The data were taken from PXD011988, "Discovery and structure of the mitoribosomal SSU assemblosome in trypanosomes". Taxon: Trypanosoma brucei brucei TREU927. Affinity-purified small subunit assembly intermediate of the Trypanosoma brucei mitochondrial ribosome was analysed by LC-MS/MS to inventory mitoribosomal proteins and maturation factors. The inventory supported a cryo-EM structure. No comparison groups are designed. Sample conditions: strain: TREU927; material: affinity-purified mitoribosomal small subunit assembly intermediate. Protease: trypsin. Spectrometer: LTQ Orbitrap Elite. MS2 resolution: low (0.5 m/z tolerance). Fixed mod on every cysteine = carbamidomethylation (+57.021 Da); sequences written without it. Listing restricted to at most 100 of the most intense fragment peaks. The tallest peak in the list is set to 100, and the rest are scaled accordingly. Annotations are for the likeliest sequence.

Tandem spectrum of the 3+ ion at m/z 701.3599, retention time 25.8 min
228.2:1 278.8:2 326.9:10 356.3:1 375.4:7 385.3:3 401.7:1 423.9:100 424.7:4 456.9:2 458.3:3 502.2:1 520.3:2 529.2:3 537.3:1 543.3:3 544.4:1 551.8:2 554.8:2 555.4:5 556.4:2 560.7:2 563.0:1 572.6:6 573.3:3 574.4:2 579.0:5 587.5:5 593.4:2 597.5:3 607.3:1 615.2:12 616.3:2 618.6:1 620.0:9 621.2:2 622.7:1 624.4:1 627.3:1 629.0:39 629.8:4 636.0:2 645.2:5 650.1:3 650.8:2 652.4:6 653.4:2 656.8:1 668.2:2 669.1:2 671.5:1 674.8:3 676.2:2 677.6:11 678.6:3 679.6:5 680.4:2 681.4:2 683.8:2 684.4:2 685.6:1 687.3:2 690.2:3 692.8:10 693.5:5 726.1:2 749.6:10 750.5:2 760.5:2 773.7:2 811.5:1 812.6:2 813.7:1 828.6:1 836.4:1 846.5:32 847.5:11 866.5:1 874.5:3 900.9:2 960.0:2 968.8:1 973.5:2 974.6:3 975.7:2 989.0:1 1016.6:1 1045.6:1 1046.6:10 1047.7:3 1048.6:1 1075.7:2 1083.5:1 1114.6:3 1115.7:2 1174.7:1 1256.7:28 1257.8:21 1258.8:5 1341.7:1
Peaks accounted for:
- y4, 458.3
- y5, 555.4
- y6, 652.4
- y6++, 326.9
- y7, 749.6
- y7++, 375.4
- y8, 846.5
- y8++, 423.9
- y10++, 529.2
- b9, 1046.6
- b10++, 572.6
- b11, 1256.7
- b11++, 629.0
- b12++, 677.6
- b13++, 726.1
- b11-H2O++, 620.0
- y5 iso1, 556.4
- y6 iso1, 653.4
- y7 iso1, 750.5
- y8 iso1, 847.5
- b9 iso1, 1047.7
- b11 iso1, 1257.8
Candidate: ARLCEETGEPLPPPPPVSR (near certain, 99%)
Mods: only the fixed ones
Formula: C91H148N26O29S
Precursor mass error: -2.3 ppm
Bond coverage: 7 of 18
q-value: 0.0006
Protein: Uncharacterized protein (Tb11.01.6620, Q381T7)
Protein positions: 176-194
Order not fixed by the main ion series: A1-E9, P16-R19